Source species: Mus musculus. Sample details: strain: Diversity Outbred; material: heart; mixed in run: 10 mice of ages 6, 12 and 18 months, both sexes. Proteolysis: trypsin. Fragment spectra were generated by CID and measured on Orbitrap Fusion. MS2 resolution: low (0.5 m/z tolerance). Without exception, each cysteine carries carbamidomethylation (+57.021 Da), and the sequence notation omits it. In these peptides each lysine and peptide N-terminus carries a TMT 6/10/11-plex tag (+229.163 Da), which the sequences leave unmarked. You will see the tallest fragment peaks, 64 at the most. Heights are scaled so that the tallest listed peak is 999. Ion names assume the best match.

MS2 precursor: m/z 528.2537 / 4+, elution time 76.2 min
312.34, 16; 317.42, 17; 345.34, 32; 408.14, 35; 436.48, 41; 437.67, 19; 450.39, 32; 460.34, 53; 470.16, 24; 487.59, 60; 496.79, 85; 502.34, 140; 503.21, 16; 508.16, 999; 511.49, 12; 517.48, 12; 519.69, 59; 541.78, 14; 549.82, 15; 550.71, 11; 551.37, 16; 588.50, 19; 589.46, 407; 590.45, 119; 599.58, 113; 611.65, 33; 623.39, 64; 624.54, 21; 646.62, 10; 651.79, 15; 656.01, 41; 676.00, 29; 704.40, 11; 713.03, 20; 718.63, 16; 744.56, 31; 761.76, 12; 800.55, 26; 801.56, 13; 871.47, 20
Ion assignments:
345.34 → y3+
460.34 → y4+
623.39 → y5+
599.58 → y10++
656.01 → y11++
508.16 → y13+++
589.46 → b3+
800.55 → b5+
676.00 → b10++
744.56 → b11++
502.34 → y13-H2O+++ or y13-NH3+++
590.45 → b3+ M+1
624.54 → y5+ M+1
801.56 → b5+ M+1
Possible sequences:
* IMDPNIVGNEHYDVAR with a calcium ion in place of two protons (+37.947 Da); the site is not settled - 0.90
Protein's organism: Mus musculus; Measured neutral mass: 2108.986 Da